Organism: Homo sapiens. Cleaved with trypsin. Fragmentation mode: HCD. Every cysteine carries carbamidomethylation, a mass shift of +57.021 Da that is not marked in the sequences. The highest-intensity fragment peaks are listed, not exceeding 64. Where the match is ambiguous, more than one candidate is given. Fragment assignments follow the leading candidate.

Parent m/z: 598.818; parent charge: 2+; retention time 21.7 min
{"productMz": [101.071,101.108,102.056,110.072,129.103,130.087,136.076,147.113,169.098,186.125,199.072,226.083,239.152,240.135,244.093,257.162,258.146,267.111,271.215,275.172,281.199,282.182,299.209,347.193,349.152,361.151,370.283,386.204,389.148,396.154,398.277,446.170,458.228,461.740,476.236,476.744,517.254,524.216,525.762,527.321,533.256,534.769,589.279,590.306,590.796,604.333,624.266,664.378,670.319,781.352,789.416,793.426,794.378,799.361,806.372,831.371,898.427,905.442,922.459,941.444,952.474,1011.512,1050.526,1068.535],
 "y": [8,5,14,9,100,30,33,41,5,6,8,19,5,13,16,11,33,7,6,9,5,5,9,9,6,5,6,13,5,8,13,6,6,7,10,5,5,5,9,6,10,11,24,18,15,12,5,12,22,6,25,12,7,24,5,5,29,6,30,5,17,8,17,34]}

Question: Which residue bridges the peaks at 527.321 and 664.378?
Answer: Measured gap 137.057 versus residue mass 137.059: a match to histidine (H).

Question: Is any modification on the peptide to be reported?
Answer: No.

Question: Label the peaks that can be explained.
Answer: 147.113 y1 | 275.172 y2 | 533.256 y4 | 670.319 y5 | 799.361 y6 | 898.427 y7 | 1011.512 y8 | 1068.535 y9 | 534.769 y9²⁺ | 186.125 b2 | 299.209 b3 | 398.277 b4 | 527.321 b5 | 664.378 b6 | 793.426 b7 | 922.459 b8 | 461.740 b8²⁺ | 1050.526 b9 | 525.762 b9²⁺ | 129.103 y1-H2O | 130.087 y1-NH3 | 257.162 y2-H2O | 258.146 y2-NH3 | 386.204 y3-H2O | 781.352 y6-H2O | 169.098 b2-NH3 | 281.199 b3-H2O | 282.182 b3-NH3 | 905.442 b8-NH3 | 517.254 b9-NH3²⁺ | 101.108 a1 | 271.215 a3 | 370.283 a4 | 590.306 precursor-NH3²⁺ | 267.111 internal-EH | 396.154 internal-EHE | 101.071 imm(Q) | 102.056 imm(E) | 110.072 imm(H)

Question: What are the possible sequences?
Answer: KGIVEHEEQK (0.99)
Likely co-fragmented peptide: ENYGQKEAEK (2+, m/z 598.28): 244.093 b2 | 347.193 y3 | 476.236 y4 | 604.333 y5 | 789.416 y7 | 952.474 y8